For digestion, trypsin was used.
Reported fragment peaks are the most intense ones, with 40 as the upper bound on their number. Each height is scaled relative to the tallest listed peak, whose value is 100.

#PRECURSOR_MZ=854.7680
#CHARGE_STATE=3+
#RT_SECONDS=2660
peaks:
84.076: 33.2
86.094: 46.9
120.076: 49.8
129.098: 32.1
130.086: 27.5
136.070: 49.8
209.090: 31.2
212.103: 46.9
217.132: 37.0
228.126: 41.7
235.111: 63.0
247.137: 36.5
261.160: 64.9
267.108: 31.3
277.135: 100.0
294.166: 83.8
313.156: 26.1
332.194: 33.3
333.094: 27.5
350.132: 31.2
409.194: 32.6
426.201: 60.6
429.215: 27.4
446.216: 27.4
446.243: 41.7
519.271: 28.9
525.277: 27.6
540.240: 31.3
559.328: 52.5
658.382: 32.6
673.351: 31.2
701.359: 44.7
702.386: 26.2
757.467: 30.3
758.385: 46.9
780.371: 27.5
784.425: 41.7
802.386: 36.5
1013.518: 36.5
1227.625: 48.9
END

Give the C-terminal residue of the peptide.
K, that is, lysine.

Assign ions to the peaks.
277.135,b2-17
294.166,b2
261.160,y2
426.201,int(PNVD)
559.328,y5
1227.625,b10
86.094,immonium L/I
212.103,int(PN)
701.359,b5
446.243,y4
784.425,b6-18
802.386,b6
1013.518,b8
332.194,y3
658.382,y6
757.467,y7
130.086,y1-17
333.094,int(DC(+57.02)G)
780.371,b13^2
429.215,y4-17
313.156,int(TPN)

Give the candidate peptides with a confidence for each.
HRPFYTPNVDC(+57.02)GDFVVVINANK (very high, 99%)

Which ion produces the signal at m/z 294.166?
Peak m/z 294.166 -> b2: the first 2 residues (HR), charge 1+.